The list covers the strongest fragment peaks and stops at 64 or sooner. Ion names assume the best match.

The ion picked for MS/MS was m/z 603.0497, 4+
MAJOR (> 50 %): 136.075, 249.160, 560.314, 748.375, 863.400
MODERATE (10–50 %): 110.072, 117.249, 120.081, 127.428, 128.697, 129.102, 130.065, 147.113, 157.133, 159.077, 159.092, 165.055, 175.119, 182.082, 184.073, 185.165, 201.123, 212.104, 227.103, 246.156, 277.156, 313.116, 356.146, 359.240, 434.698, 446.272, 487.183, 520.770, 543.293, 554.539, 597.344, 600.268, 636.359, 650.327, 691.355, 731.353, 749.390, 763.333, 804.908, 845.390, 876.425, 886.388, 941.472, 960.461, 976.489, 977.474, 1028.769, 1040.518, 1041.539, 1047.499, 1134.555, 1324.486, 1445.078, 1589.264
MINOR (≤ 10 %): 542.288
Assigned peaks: Imm-Y 136.075, int. TG 159.077, y1 175.119, int. IS 201.123, int. PE 227.103, y2 246.156, a2 249.160, b2 277.156, int. PEE 356.146, y3 359.240, y4 446.272, int. PEEM 487.183, y5-NH3 543.293, y5 560.314, int. PEEMI 600.268, y6 691.355, y7-NH3 731.353, y7 748.375, b6 763.333, y8-H2O 845.390, y8 863.400, y9 976.489, y11 1134.555
Match: IYPEEMIQTGISAIDGMNSIAR
Conf.: near certain
Chemical formula: C103H169N27O35S2 | Monoisotopic mass: 2408.1716 Da | Matched intensity: 57% | Backbone bonds with an ion: 12 of 21 | Precursor neutral mass: 2408.170 Da | Order not fixed by the main ion series: I1-Y2, P3-M6, I7-I11, S12-A13

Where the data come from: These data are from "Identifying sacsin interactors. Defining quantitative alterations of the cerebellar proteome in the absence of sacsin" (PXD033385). The study covers Homo sapiens and Mus musculus. Sample conditions: strain: C57BL/6; material: cerebellum; genotype: wild type; extract: whole tissue lysate (8 M urea); method: Orbitrap Exploris 480. Protein cleavage by trypsin. Frag. method: HCD.